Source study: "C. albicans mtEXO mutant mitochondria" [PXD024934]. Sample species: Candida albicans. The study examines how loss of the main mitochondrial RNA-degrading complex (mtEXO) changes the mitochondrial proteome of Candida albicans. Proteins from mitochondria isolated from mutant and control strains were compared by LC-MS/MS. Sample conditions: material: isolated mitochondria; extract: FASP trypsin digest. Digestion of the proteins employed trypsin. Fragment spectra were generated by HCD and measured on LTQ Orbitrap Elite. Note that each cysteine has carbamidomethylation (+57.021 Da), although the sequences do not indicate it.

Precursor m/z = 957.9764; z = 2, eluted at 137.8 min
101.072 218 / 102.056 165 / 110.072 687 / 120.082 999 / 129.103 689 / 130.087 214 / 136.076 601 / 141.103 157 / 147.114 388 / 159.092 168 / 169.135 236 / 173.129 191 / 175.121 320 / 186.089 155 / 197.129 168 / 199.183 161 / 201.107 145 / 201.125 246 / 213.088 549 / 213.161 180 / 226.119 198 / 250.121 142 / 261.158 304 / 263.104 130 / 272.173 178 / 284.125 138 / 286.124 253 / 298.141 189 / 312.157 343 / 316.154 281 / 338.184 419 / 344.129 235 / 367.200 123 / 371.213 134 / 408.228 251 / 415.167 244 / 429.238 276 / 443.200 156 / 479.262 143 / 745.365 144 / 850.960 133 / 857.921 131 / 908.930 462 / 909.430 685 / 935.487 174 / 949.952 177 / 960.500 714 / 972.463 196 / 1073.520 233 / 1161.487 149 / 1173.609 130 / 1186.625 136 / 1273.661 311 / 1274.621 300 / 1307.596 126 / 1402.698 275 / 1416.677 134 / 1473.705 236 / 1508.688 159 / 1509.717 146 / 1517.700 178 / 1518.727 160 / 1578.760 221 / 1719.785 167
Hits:
#1 DTVLIVLADDDMPDGVAR, 0.55
Fragment matches: y(1)+ 175.12 | b(3)+ 316.15 | b(4)+ 429.24 | b(3)-H2O+ 298.14 | y(11)+ 1161.49 | y(7)+ 745.37